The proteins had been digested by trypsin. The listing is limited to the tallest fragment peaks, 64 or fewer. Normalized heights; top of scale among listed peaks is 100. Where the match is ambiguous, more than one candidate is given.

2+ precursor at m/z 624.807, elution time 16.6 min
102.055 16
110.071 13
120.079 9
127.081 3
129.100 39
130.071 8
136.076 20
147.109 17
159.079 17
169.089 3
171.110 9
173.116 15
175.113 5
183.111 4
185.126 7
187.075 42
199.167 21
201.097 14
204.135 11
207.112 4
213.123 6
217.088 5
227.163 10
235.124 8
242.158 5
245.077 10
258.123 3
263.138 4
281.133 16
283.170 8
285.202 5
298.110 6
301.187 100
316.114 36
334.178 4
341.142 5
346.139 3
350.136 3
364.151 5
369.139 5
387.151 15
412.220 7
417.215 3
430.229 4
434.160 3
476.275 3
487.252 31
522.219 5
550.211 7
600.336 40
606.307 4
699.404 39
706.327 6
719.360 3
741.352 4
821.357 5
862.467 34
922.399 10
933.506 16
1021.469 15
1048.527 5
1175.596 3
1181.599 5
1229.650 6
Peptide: ADEAYVIGEPGK, probability 99%
Modified residues: none; Calculated monoisotopic mass: 1247.6034 Da; Bonds covered: 8 of 11; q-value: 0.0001; Neutral mass: 1247.599 Da
Fragment annotation:
102.055 16 E immonium
110.071 13 unknown
120.079 9 unknown
127.081 3 unknown
129.100 39 unknown
130.071 8 unknown
136.076 20 Y immonium
147.109 17 unknown
159.079 17 a2
169.089 3 unknown
171.110 9 unknown
173.116 15 unknown
175.113 5 unknown
183.111 4 unknown
185.126 7 unknown
187.075 42 unknown
199.167 21 unknown
201.097 14 unknown
204.135 11 y2
207.112 4 unknown
213.123 6 unknown
217.088 5 unknown
227.163 10 unknown
235.124 8 unknown
242.158 5 unknown
245.077 10 int DE
258.123 3 unknown
263.138 4 int YV
281.133 16 unknown
283.170 8 unknown
285.202 5 unknown
298.110 6 unknown
301.187 100 y3
316.114 36 b3
334.178 4 int AYV
341.142 5 unknown
346.139 3 int EAY-H2O
350.136 3 unknown
364.151 5 int EAY
369.139 5 b4-H2O
387.151 15 b4
412.220 7 y4-H2O
417.215 3 unknown
430.229 4 y4
434.160 3 unknown
476.275 3 unknown
487.252 31 y5
522.219 5 a5
550.211 7 b5
600.336 40 y6
606.307 4 unknown
699.404 39 y7
706.327 6 unknown
719.360 3 unknown
741.352 4 unknown
821.357 5 unknown
862.467 34 y8
922.399 10 unknown
933.506 16 y9
1021.469 15 unknown
1048.527 5 unknown
1175.596 3 unknown
1181.599 5 unknown
1229.650 6 unknown